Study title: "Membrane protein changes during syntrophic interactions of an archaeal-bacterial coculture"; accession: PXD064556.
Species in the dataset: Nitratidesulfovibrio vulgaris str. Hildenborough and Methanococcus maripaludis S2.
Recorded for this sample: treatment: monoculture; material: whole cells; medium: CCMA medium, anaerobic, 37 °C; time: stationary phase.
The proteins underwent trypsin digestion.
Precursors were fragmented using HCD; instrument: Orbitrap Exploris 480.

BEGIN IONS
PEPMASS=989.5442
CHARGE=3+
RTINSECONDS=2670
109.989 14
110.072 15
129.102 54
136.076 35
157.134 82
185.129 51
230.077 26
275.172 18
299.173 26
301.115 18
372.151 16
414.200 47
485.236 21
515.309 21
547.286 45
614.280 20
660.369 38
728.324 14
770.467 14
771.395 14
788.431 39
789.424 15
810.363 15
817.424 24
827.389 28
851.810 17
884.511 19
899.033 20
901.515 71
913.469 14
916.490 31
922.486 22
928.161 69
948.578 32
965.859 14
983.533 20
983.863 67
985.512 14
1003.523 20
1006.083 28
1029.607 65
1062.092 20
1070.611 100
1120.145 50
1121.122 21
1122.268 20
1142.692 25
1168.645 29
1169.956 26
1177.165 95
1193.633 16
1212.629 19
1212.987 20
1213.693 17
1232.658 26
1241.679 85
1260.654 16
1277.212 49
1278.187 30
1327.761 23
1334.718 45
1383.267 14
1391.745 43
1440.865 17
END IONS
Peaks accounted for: 275.172: y3 +GAK; 547.286: y6 +GSQ; 660.369: y7 +I; 788.431: y8 +Q; 901.515: y9 +L; 1029.607: y10 +K; 515.309: y10 2+; 1142.692: y11 +I; 1327.761: y13 +NA; 1440.865: y14 +L; 770.467: y15 2+ +V; 899.033: y17 2+ +KE; 948.578: y18 2+ +V; 1006.083: y19 2+ +D; 1070.611: y20 2+ +E; 1120.145: y21 2+ +V; 1177.165: y22 2+ +N; 1241.679: y23 2+ +E; 1277.212: y24 2+ +A; 1334.718: y25 2+ +D; 1391.745: y26 2+ +N; 928.161: y26 3+; 965.859: y27 3+ +L; 185.129: b2 +AL; 299.173: b3 +N; 414.200: b4 +D; 485.236: b5 +A; 614.280: b6 +E; 728.324: b7 +N; 827.389: b8 +V; 129.102: y1-H2O; 771.395: y8-NH3; 1062.092: y20-NH3 2+; 1168.645: y22-NH3 2+; 810.363: b8-NH3; 157.134: a2; 983.533: precursor-H2O 3+; 983.863: precursor-NH3 3+; 230.077: int(ND); 301.115: int(NDA)
Sequence: ALNDAENVEDVKEVLNAIKLQIGSQGAK (90%)
Modifications: none; Chemical formula: C127H216N36O45; Intensity explained: 76%; Cleavages seen: 21 of 27; Protein: Conserved hypothetical archaeal protein (MMP1586, Q6LWW8); Protein's organism: Methanococcus maripaludis; Neutral mass: 2965.611 Da; Stretches of unproven order: K12-E13, N16-A17, G23-Q25, G26-K28